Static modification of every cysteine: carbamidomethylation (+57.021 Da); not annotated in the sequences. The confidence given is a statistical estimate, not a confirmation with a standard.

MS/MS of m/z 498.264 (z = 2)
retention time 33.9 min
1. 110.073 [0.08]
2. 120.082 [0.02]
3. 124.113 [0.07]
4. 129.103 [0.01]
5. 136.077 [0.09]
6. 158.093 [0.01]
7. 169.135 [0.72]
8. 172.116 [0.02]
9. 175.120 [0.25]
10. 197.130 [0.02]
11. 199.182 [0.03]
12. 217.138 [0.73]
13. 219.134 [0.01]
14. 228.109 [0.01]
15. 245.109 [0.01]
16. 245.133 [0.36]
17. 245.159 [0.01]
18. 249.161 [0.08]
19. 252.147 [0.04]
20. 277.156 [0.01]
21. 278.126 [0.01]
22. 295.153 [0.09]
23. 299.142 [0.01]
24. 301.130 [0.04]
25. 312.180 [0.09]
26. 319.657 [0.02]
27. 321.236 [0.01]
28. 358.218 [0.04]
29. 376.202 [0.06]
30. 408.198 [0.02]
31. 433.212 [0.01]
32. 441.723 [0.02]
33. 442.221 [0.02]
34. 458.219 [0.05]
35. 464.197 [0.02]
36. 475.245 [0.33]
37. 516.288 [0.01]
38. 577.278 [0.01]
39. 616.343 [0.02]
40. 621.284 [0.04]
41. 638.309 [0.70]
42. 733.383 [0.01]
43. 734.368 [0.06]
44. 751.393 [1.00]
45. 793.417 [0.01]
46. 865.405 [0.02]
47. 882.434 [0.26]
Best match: LMLYYHR
Estimated probability: 99%
Other contenders: -
Mods: none | Molecular formula: C47H70N12O10S | Bonds covered: 6 of 6
Ions assigned:
175.12 → y1 +R
312.18 → y2 +H
475.25 → y3 +Y
638.31 → y4 +Y
319.66 → y4²⁺
751.39 → y5 +L
376.20 → y5²⁺
882.43 → y6 +M
441.72 → y6²⁺
245.13 → b2 +LM
358.22 → b3 +L
158.09 → y1-NH3
295.15 → y2-NH3
458.22 → y3-NH3
621.28 → y4-NH3
734.37 → y5-NH3
865.41 → y6-NH3
433.21 → y6-NH3²⁺
217.14 → a2
249.16 → internal-LY-CO
277.16 → internal-LY
301.13 → internal-YH
408.20 → internal-MLY
464.20 → internal-YYH
577.28 → internal-LYYH
110.07 → imm H
136.08 → imm Y

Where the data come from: Material from Homo sapiens was analysed. The technique used to fragment the peptides was HCD.